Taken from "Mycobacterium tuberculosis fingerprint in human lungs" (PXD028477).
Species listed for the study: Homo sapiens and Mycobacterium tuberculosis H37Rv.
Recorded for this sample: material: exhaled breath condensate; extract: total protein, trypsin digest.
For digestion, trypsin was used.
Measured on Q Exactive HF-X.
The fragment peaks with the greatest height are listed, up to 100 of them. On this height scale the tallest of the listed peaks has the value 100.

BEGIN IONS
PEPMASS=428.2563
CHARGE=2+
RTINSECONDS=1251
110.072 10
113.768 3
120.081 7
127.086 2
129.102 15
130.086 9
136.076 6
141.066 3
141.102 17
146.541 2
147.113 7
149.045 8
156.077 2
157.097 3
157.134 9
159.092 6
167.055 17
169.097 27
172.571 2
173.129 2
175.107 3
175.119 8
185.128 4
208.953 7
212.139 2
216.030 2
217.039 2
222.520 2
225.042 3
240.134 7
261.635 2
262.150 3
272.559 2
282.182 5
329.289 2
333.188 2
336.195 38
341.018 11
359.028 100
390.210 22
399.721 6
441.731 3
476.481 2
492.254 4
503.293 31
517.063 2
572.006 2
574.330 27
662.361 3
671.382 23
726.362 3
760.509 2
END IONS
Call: LAPALGASR, 99%
Modifications: none
Precursor mass error: +0.8 ppm
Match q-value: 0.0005
Protein match: Probable NADPH quinone oxidoreductase FadB4 (NADPH:quinone reductase) (Zeta-crystallin) (fadB4, P95185)
Residues: 157-165
Organism: Mycobacterium tuberculosis
Observed mass: 854.498 Da
Residues the ladder does not order: L1-A2
Ion assignments: 157.13 -> a2 | 175.12 -> y1 | 185.13 -> b2 | 240.13 -> internal APA | 262.15 -> y2 | 282.18 -> b3 | 333.19 -> y3 | 336.20 -> y7^2 | 390.21 -> y4 | 503.29 -> y5 | 574.33 -> y6 | 671.38 -> y7